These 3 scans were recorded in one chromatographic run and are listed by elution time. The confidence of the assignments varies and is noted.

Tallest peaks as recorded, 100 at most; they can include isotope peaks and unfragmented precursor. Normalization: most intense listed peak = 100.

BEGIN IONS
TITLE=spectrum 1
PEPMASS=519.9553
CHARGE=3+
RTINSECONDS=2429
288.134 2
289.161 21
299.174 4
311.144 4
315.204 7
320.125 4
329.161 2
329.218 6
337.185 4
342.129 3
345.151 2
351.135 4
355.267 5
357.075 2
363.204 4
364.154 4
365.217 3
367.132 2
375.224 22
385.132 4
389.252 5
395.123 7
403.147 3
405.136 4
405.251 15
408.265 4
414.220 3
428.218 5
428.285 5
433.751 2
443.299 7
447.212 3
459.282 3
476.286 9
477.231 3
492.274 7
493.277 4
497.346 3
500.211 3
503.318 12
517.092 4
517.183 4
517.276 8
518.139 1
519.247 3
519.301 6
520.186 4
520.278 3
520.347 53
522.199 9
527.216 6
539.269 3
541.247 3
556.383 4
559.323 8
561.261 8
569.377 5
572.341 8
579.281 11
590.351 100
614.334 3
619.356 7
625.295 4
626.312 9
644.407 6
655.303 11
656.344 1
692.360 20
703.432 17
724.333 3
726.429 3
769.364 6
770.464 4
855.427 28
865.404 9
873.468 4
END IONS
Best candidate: ISKFTDYISKVKE
Probability correct: 0.99
Precursor error: -0.6 ppm
Matched intensity: 44%
Organism: Camelus dromedarius
Order not fixed by the main ion series: I1-K3, T5-D6, V11-E13
Fragment annotation: 590.351 y5; 855.427 b7; 375.224 y3; 692.360 b6; 703.432 y6; 503.318 y4; 476.286 b4; 559.323 b5-18; 572.341 y5-18; 315.204 internal-SKV; 443.299 internal-SKVK; 329.218 b3; 527.216 internal-FTDY; 428.285 internal-ISKV; 428.218 b7^2; 363.204 internal-SKF; 433.751 y7^2

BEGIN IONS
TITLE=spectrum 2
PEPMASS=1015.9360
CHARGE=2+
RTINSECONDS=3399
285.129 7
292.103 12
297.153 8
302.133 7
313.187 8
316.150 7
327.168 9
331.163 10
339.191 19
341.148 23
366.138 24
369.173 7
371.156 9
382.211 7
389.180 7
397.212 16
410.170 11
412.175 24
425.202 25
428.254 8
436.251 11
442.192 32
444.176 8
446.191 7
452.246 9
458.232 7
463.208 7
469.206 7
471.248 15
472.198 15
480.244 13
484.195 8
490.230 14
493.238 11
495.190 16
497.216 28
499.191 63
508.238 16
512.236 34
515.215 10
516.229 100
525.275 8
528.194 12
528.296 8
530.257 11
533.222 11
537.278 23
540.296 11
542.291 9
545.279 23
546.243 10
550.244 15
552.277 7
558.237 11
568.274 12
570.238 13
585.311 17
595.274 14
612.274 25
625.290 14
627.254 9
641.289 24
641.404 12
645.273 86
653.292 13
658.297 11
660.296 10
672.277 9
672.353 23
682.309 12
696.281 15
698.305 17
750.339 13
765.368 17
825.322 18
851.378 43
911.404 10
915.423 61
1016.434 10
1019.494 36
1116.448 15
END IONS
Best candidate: PSSSSSYESGFPTGDHELF
Probability correct: 0.90
Precursor error: +1.6 ppm
Matched intensity: 14%
Organism: Camelus dromedarius
Order not fixed by the main ion series: P1-S5, S9-F11, P12-G14, H16-F19
Fragment annotation: 915.423 y8; 545.279 y4; 341.148 b4-18; 825.322 b8; 1116.448 b11; 696.281 b7; 533.222 b6; 515.215 b6-18; 660.296 y5; 446.191 b5

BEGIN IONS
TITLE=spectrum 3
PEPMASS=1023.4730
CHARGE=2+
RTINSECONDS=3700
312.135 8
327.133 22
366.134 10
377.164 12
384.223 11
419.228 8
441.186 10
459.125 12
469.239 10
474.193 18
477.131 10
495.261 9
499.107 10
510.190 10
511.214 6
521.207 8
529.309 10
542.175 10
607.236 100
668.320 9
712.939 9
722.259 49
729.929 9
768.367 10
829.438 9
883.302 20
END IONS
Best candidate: IAYFEKVGDTSLDPNDFD
Probability correct: 0.60
Fragment annotation: 607.236 y5; 722.259 y6; 510.190 y4; 495.261 b4

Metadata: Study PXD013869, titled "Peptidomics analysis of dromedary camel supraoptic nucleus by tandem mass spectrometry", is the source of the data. The biological material was derived from Camelus dromedarius. Supraoptic nucleus extracted in aqueous 2,5-dihydroxybenzoic acid; extracts pooled by season, fractionated on C18 HPLC (HFBA) every 2 min; selected fractions analysed by nano-LC (PepMap C18, formic acid/acetonitrile) MS/MS on Bruker Impact HD with CaptiveSpray. Sample details: run type: fraction series; material: supraoptic nucleus; setting: winter; extract: aqueous 2,5-dihydroxybenzoic acid extract, C18 HPLC fraction. The peptides went into the measurement without being digested by a protease. Instrument | impact HD.